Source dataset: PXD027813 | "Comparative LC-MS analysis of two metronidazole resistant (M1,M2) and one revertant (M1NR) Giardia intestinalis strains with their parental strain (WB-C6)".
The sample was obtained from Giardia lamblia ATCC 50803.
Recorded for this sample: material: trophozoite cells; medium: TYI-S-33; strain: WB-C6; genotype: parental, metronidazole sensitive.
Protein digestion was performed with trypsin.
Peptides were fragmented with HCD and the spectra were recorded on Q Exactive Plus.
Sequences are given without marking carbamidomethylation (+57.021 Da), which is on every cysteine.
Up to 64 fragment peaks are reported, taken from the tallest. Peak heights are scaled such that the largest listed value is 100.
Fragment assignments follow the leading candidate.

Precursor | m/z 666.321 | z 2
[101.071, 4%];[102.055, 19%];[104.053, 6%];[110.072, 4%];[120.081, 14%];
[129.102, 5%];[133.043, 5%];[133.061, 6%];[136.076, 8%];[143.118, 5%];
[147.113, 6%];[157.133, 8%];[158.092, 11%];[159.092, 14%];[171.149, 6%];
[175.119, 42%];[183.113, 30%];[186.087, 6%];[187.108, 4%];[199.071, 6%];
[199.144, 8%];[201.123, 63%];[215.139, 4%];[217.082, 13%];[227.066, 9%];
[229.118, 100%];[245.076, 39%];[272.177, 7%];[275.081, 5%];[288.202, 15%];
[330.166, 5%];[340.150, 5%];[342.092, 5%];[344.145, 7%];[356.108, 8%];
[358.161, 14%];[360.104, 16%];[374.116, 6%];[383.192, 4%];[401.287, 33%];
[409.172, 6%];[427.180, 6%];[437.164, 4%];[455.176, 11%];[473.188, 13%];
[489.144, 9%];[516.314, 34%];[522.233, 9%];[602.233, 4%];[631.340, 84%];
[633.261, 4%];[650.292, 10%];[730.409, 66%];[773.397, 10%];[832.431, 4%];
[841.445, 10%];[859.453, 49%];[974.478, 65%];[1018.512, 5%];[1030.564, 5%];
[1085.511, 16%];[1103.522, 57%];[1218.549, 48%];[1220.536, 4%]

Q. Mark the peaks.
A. 102.055: Imm-E | 158.092: y1-NH3 | 175.119: y1 | 201.123: a2 | 217.082: internal DE-CO | 227.066: internal DE-H2O | 229.118: b2 | 245.076: internal DE | 288.202: y2 | 330.166: a3 | 340.150: b3-H2O | 342.092: internal DED-H2O | 344.145: internal DEV | 356.108: internal EDE-H2O | 358.161: b3 | 360.104: internal DED | 374.116: internal EDE | 401.287: y3 | 455.176: b4-H2O | 473.188: b4 | 489.144: internal DEDE | 516.314: y4 | 602.233: b5 | 631.340: y5 | 730.409: y6 | 841.445: y7-H2O | 859.453: y7 | 974.478: y8 | 1085.511: y9-H2O | 1103.522: y9 | 1218.549: y10

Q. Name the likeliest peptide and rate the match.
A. LDEDEVDDLLR
Posterior probability: 99%

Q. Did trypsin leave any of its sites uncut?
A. No, none.

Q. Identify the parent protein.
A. Calmodulin (GL50803_005333, E2RTT2, Giardia intestinalis), residues 121 to 131.